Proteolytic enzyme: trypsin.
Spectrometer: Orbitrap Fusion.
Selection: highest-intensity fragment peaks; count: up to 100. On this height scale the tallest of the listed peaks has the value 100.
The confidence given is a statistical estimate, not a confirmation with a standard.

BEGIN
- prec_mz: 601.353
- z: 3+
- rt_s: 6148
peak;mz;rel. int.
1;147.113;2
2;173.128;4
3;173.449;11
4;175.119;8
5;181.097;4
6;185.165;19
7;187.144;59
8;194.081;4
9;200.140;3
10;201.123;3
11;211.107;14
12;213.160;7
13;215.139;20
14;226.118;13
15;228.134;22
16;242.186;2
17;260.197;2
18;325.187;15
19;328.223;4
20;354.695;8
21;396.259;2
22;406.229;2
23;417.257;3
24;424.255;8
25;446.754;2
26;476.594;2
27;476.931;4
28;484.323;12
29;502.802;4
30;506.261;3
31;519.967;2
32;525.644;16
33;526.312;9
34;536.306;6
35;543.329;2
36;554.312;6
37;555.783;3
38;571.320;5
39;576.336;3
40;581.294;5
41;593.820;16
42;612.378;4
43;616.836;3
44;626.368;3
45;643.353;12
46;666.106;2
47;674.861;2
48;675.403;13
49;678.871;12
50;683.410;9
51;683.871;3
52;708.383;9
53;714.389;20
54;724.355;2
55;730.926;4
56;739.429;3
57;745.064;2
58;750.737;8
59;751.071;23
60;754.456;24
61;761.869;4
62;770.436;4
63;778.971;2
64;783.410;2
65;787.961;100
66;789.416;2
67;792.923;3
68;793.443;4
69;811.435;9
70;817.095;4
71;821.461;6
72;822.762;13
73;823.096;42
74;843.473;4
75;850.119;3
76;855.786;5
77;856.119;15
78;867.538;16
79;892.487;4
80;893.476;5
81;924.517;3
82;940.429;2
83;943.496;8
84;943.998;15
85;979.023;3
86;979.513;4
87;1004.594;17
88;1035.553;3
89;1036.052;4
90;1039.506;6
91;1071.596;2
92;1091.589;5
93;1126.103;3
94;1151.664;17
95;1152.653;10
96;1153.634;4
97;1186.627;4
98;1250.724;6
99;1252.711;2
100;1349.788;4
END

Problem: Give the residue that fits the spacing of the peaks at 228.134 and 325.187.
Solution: A difference of 97.053 is observed; it matches proline (P), residue mass 97.053.

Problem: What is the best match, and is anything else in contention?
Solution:
* VQPQVVFHLAAQPIVR 99%

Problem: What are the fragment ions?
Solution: y1 = 175.12 | a2 = 200.14 | b2-NH3 = 211.11 | b2 = 228.13 | b3 = 325.19 | PQVV internal = 424.26 | y4 = 484.32 | y9++ = 502.80 | y14+++ = 525.64 | PQVVF internal = 571.32 | y10++ = 576.34 | y5 = 612.38 | y12++ = 675.40 | y6 = 683.41 | b13++ = 708.38 | y13-NH3++ = 730.93 | y13++ = 739.43 | y7 = 754.46 | y14++ = 787.96 | y15-NH3++ = 843.47 | y8 = 867.54 | y9 = 1004.59 | y10 = 1151.66 | y11 = 1250.72 | y12 = 1349.79